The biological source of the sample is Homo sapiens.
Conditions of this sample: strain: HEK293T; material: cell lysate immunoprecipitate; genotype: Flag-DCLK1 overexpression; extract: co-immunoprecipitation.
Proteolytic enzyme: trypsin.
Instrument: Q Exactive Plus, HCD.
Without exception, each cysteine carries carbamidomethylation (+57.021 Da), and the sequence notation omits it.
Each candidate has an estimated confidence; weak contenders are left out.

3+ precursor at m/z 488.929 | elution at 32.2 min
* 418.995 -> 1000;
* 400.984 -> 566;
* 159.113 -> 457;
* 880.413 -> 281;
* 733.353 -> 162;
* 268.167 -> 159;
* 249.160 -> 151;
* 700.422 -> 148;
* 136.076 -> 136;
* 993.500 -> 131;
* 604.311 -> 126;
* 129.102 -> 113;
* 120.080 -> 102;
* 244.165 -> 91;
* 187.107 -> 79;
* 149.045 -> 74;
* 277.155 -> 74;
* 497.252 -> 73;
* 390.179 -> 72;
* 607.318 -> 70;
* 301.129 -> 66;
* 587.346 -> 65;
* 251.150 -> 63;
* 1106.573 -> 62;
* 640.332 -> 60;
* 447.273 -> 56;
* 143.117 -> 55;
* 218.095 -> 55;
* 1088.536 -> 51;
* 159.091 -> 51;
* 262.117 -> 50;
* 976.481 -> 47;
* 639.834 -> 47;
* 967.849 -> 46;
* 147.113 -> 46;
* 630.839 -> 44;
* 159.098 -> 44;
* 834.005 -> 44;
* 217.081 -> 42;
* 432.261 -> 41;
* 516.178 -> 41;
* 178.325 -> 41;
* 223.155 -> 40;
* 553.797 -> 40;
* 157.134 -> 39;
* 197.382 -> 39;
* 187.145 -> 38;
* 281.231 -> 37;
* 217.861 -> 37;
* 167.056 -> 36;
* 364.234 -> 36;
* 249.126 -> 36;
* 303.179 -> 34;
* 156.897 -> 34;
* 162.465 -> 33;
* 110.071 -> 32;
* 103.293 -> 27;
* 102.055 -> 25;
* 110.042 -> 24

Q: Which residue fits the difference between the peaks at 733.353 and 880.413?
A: Peak-to-peak difference 147.060; matches phenylalanine (F), residue mass 147.068.

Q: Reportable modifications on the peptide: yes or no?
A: Negative.

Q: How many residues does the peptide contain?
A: Peptide length = 13 residues.

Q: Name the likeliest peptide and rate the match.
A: SVATLLFEGDREK - very high

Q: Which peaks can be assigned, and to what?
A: imm(E) at 102.055 | imm(F) at 120.080 | y1-H2O at 129.102 | y1 at 147.113 | a2 at 159.113 | b2 at 187.107 | y3 at 432.261 | y8^2+ at 497.252 | y9^2+ at 553.797 | y5 at 604.311 | y11-H2O^2+ at 630.839 | y11^2+ at 639.834 | y11^2+ 13C at 640.332 | y6 at 733.353 | y7 at 880.413 | y8-NH3 at 976.481 | y8 at 993.500 | y9 at 1106.573

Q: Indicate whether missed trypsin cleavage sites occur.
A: 1 left uncut: after R11.

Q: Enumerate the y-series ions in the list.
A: y1, y3, y5, y6, y7, y8, y9 and y11.

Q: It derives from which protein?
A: Alkyldihydroxyacetonephosphate synthase, peroxisomal (AGPS, O00116), residues 464 to 476.